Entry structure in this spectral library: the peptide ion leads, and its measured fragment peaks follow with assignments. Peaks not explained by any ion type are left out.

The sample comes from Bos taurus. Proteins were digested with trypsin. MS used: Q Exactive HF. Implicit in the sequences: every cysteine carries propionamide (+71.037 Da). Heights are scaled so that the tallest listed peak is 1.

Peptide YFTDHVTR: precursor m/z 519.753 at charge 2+
72.081|0.12 = V immonium
74.061|0.03 = T immonium
110.071|0.06 = H immonium
112.087|0.02 = R-NH3 immonium
120.081|0.37 = F immonium
136.076|1.00 = Y immonium
175.119|0.15 = y1
189.086|0.03 = int(TD-CO)
201.123|0.03 = int(VT)
217.082|0.05 = int(TD)
221.128|0.04 = int(FT-CO)
249.123|0.03 = int(FT)
256.650|0.13 = y4++
276.167|0.10 = y2
283.144|0.81 = a2
311.138|0.18 = b2
314.163|0.06 = y5++
354.140|0.03 = int(TDH)
355.683|0.11 = y6-H2O++
364.688|0.22 = y6++
375.234|0.12 = y3
412.186|0.02 = b3
429.216|0.06 = y7-H2O++
438.222|0.29 = y7++
453.207|0.02 = int(TDHV)
495.269|0.02 = y4-NH3
510.747|0.09 = precursor-H2O++
512.294|0.44 = y4
627.320|0.19 = y5
710.356|0.04 = y6-H2O
711.346|0.03 = y6-NH3
728.367|0.62 = y6
857.420|0.02 = y7-H2O
875.432|0.13 = y7
Estimated confidence: 0.99

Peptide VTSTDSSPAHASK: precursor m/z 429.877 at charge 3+
110.071|0.35 = H immonium
129.102|0.69 = y1-H2O
130.087|0.23 = y1-NH3
147.113|0.50 = y1
173.128|1.00 = a2
183.114|0.16 = b2-H2O
201.123|0.55 = b2
234.145|0.16 = y2
286.104|0.27 = int(STD-H2O)
304.114|0.14 = int(STD)
305.182|0.19 = y3
305.667|0.20 = y6++
349.187|0.12 = y7++
442.243|0.20 = y4
450.213|0.12 = y9++
500.741|0.16 = y10++
513.277|0.11 = y5
544.251|0.20 = y11++
610.329|0.78 = y6
697.365|0.28 = y7
784.393|0.39 = y8
899.420|0.43 = y9
Estimated confidence: 0.99

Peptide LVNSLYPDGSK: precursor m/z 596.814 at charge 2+
86.097|0.74 = L/I immonium
129.102|0.06 = y1-H2O
136.076|0.12 = Y immonium
147.112|0.07 = y1
174.087|0.09 = int(NS-CO)
185.165|1.00 = a2
202.082|0.09 = int(NS)
213.160|0.38 = b2
291.166|0.19 = y3
315.165|0.11 = int(NSL)
327.204|0.09 = b3
357.139|0.07 = int(PDGS)
503.245|0.64 = y5
666.309|0.41 = y6
779.390|0.16 = y7
866.422|0.15 = y8
963.437|0.06 = y9-NH3
980.472|0.33 = y9
Estimated confidence: 0.99

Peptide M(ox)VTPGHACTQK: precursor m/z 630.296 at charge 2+
129.102|0.13 = y1-H2O
147.112|0.09 = y1
183.113|0.13 = b2-CH4SO
219.116|0.47 = a2
247.111|0.68 = b2
284.159|0.18 = b3-CH4SO
348.158|0.44 = b3
363.178|0.08 = int(PGHA)
376.218|0.06 = y3
379.687|0.12 = y6++
408.200|0.07 = y7++
456.721|0.49 = y8++
507.240|0.36 = y9++
550.258|0.15 = y4
598.296|0.15 = precursor-CH4SO++
621.298|0.21 = y5
815.380|0.12 = y7
894.414|0.07 = y8-H2O
912.432|1.00 = y8
1013.479|0.21 = y9
Estimated confidence: 0.99

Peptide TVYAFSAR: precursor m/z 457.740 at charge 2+
72.081|0.39 = V immonium
74.061|0.03 = a1
120.081|0.02 = F immonium
136.076|0.16 = Y immonium
173.128|1.00 = a2
175.119|0.06 = y1
201.123|0.27 = b2
207.113|0.05 = int(YA-CO)
235.107|0.06 = int(YA)
333.187|0.02 = y3
364.186|0.02 = b3
480.257|0.15 = y4
551.292|0.15 = y5
714.355|0.44 = y6
Estimated confidence: 0.95